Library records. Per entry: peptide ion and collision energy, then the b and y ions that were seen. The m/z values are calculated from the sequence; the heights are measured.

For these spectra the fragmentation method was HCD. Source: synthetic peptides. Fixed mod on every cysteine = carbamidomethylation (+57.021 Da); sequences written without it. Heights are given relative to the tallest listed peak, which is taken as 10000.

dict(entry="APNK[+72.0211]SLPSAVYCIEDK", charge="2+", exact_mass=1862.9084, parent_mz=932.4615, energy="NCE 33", data=[(147.113, 5083, "y1"), (169.097, 4534, "b2"), (262.140, 6729, "y2"), (283.140, 3943, "b3"), (391.182, 4482, "y3"), (483.256, 10000, "b4"), (504.266, 4819, "y4"), (570.288, 7065, "b5"), (683.372, 4556, "b6"), (867.457, 627, "b8"), (896.943, 1826, "y15++"), (938.494, 1641, "b9"), (1037.563, 1671, "b10"), (1200.626, 582, "b11")])

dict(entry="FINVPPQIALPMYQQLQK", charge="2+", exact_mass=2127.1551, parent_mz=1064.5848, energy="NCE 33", data=[(147.113, 914, "y1"), (261.160, 4609, "b2"), (275.171, 491, "y2"), (375.203, 10000, "b3"), (388.255, 689, "y3"), (474.271, 1049, "b4"), (516.314, 473, "y4"), (571.324, 395, "b5"), (644.373, 551, "y5"), (807.436, 707, "y6"), (827.953, 8247, "y14++"), (1035.529, 8867, "y8"), (1148.613, 1934, "y9"), (1219.650, 2142, "y10"), (1332.734, 1223, "y11"), (1460.793, 513, "y12"), (1557.846, 1952, "y13"), (1654.899, 7358, "y14")])

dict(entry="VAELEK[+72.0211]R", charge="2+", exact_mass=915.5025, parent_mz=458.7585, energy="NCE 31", data=[(171.113, 7788, "b2"), (175.119, 2952, "y1"), (300.155, 1782, "b3"), (309.184, 555, "y4++"), (373.706, 115, "y5++"), (375.235, 2573, "y2"), (409.224, 338, "y6++"), (413.239, 249, "b4"), (504.278, 3457, "y3"), (617.362, 5552, "y4"), (742.398, 9, "b6"), (746.404, 10000, "y5"), (817.441, 7031, "y6")])

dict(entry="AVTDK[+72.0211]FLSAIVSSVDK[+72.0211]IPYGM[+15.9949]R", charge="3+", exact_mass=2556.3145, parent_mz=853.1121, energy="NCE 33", data=[(171.113, 793, "b2"), (175.119, 848, "y1"), (272.160, 591, "b3"), (320.150, 1049, "y5++"), (322.154, 112, "y2"), (376.692, 138, "y6++"), (379.176, 555, "y3"), (387.187, 127, "b4"), (503.266, 169, "b9++"), (542.239, 630, "y4"), (559.808, 266, "b10++"), (587.304, 629, "b5"), (609.342, 149, "b11++"), (639.292, 10000, "y5"), (734.372, 1022, "b6"), (752.376, 1802, "y6"), (847.456, 1177, "b7"), (934.488, 743, "b8"), (952.492, 930, "y7"), (1005.525, 1864, "b9"), (1067.519, 1992, "y8"), (1118.591, 1387, "b20++"), (1118.609, 1387, "b10"), (1166.587, 405, "y9"), (1217.678, 469, "b11"), (1253.620, 346, "y10"), (1340.651, 809, "y11"), (1439.720, 264, "y12")])

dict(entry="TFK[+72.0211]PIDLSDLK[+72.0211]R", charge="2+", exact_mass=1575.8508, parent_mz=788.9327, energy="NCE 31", data=[(175.119, 2104, "y1"), (249.123, 1572, "b2"), (449.239, 2639, "b3"), (488.319, 443, "y3"), (546.292, 200, "b4"), (564.817, 114, "y9++"), (603.346, 92, "y4"), (659.376, 213, "b5"), (664.875, 520, "y10++"), (690.378, 859, "y5"), (774.403, 251, "b6"), (803.462, 1470, "y6"), (918.489, 2131, "y7"), (1031.573, 499, "y8"), (1128.626, 10000, "y9"), (1328.742, 800, "y10")])